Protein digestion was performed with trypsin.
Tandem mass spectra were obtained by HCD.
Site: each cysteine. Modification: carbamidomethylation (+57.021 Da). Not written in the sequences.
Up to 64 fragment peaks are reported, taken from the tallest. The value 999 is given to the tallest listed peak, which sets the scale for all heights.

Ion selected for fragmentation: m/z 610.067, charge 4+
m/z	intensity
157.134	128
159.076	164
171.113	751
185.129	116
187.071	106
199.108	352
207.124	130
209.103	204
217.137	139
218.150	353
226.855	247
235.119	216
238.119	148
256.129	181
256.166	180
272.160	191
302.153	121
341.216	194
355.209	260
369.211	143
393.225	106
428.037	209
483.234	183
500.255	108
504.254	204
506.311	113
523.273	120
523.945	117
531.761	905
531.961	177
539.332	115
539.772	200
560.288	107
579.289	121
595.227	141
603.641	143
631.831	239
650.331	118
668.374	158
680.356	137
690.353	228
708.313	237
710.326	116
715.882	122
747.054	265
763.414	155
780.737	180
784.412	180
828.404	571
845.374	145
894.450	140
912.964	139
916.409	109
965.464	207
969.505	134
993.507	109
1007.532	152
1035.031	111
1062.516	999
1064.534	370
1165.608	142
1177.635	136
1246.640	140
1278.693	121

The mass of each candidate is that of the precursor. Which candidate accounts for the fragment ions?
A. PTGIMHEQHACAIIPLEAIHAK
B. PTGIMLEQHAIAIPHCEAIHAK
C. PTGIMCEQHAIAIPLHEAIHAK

B, i.e. PTGIMLEQHAIAIPHCEAIHAK. Per candidate, the matched b and y ions number 13 for A, 26 for B and 13 for C.

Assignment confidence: very high
Labelled peaks:
1062.516  y9
531.761  y9 2+
171.113  a2
828.404  y7
218.150  y2
199.108  b2
747.054  y20 3+
355.209  y3
631.831  b12 2+
708.313  internal PHCEAI
690.353  y18 3+
235.119  internal PH
965.464  y8
504.254  b9 2+
209.103  internal HA
539.772  b10 2+
341.216  a4
272.160  internal TGI
483.234  y8 2+
256.129  b3
784.412  y14 2+
256.166  internal AIA
780.737  y21 3+
159.076  internal TG
668.374  y6
238.119  b3-H2O
369.211  b4
595.227  internal PHCEA
1246.640  y11
912.964  y16 2+
969.505  y17 2+
207.124  internal PH-CO
157.134  internal AI-CO
715.882  y13 2+
302.153  internal GIM
523.273  y14 3+
185.129  internal AI
539.332  y5
1035.031  y18 2+
500.255  b5
393.225  internal HAIA